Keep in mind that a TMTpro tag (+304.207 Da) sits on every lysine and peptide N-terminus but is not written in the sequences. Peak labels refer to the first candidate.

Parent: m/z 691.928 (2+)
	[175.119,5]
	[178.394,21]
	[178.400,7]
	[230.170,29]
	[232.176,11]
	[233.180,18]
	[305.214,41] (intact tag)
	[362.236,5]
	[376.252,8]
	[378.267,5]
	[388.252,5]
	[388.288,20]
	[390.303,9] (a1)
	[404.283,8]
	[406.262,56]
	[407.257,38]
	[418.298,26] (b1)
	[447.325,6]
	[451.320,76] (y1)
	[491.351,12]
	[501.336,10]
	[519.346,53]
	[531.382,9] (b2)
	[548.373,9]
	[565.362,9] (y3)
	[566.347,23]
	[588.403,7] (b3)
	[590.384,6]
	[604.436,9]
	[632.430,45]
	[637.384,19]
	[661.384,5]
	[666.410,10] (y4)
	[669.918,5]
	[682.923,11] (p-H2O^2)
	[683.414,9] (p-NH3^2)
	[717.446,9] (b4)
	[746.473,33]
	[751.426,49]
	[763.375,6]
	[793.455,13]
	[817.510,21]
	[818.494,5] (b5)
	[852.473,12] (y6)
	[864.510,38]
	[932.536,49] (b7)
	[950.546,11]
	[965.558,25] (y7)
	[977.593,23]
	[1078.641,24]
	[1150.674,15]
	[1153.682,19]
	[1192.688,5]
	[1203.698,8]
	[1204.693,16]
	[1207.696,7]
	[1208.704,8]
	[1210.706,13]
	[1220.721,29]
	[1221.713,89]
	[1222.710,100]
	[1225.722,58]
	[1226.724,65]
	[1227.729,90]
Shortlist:
* IIGETGGK: 98%
Chemical formula: C49[13C]14H109N11[15N]4O18
Theoretical neutral mass: 1381.8426 Da
Matched intensity: 21%
Bond coverage: 6 of 7
From protein: Delta-1-pyrroline-5-carboxylate dehydrogenase, mitochondrial (PUT2, P07275)
Position in protein: 314-321
Taxon: Saccharomyces cerevisiae
Residues the ladder does not order: none

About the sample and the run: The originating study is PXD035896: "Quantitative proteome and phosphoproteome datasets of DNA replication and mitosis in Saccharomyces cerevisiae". Sample organism: Saccharomyces cerevisiae. Sample conditions: strain: W303; material: cells; genotype: wild type; medium: YEPD (yeast extract, peptone, glucose); method: TMT isobaric labelling. Enzyme used for proteolysis: trypsin. MS2 fragmentation method: HCD.